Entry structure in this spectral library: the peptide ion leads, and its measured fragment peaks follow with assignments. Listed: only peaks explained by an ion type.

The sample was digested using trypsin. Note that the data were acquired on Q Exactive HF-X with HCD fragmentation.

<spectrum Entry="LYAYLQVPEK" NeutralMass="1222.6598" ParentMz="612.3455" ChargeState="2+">
<mass_to_charge>129.104 136.077 147.114 249.163 277.158 348.196 373.212 472.283 600.343 713.430 876.493 947.529 1110.595</mass_to_charge>
<abundance>379 977 172 999 508 278 689 149 121 212 250 532 111</abundance>
<ion>"y1-H2O+" "imm Y" "y1+" "a2+" "b2+" "b3+" "y3+" "y4+" "y5+" "y6+" "y7+" "y8+" "y9+"</ion>
</spectrum>
ID confidence: secure

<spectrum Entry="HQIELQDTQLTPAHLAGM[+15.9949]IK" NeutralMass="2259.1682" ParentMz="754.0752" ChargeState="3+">
<mass_to_charge>101.073 110.073 129.104 147.115 249.101 266.128 379.213 393.224 474.239 477.272 483.245 508.258 535.300 621.345 749.404 864.431 889.534 953.535 1054.589 1093.539</mass_to_charge>
<abundance>236 817 210 245 233 683 220 224 259 538 271 245 238 284 317 314 492 999 333 378</abundance>
<ion>"imm Q" "imm H" "y1-H2O+" "y1+" "b2-NH3+" "b2+" "b3+" "y7++" "b8-H2O++" "y9++" "b8++" "b4+" "y5+" "b5+" "b6+" "b7+" "y9-CH4SO+" "y9+" "y10+" "b9+"</ion>
</spectrum>
ID confidence: secure

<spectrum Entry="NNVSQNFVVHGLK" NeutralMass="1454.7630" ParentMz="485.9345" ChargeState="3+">
<mass_to_charge>110.073 120.083 129.104 130.088 147.115 212.069 229.097 260.200 317.222 454.284 512.790 553.352 564.820 652.424 799.494 913.536</mass_to_charge>
<abundance>256 999 780 420 596 290 593 220 298 401 281 589 295 407 219 317</abundance>
<ion>"imm H" "imm F" "y1-H2O+" "y1-NH3+" "y1+" "b2-NH3+" "b2+" "y2+" "y3+" "y4+" "y9-NH3++" "y5+" "y10++" "y6+" "y7+" "y8+"</ion>
</spectrum>
ID confidence: secure

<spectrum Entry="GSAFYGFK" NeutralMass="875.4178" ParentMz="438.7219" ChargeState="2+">
<mass_to_charge>117.068 120.082 127.052 129.104 130.088 131.083 136.077 145.063 147.115 159.079 191.120 198.090 219.115 294.185 351.207 368.165 514.272 661.343 732.380</mass_to_charge>
<abundance>529 781 109 380 243 216 250 439 452 132 342 511 132 266 658 186 999 856 826</abundance>
<ion>"a2+" "imm F" "b2-H2O+" "y1-H2O+" "y1-NH3+" "internal SA-CO" "imm Y" "b2+" "y1+" "internal SA" "internal AF-CO" "b3-H2O+" "internal AF" "y2+" "y3+" "internal FYG" "y4+" "y5+" "y6+"</ion>
</spectrum>
ID confidence: secure

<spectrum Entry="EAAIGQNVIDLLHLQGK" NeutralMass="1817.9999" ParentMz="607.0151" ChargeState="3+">
<mass_to_charge>129.104 147.115 173.094 183.079 186.090 186.126 201.090 204.136 254.117 272.128 300.134 327.207 332.197 399.204 445.282 518.818 582.343 625.374 695.428 717.915 808.514 923.543 1036.628 1249.739</mass_to_charge>
<abundance>256 274 534 271 486 323 556 405 240 585 470 167 237 394 308 208 457 265 260 867 243 661 999 251</abundance>
<ion>"y1-H2O+" "y1+" "a2+" "b2-H2O+" "internal GQ" "y2-H2O+" "b2+" "y2+" "b3-H2O+" "b3+" "internal GQN" "internal NVI" "y3+" "internal GQNV" "y4+" "y9++" "y5+" "y11++" "y6+" "y13++" "y7+" "y8+" "y9+" "y11+"</ion>
</spectrum>
ID confidence: secure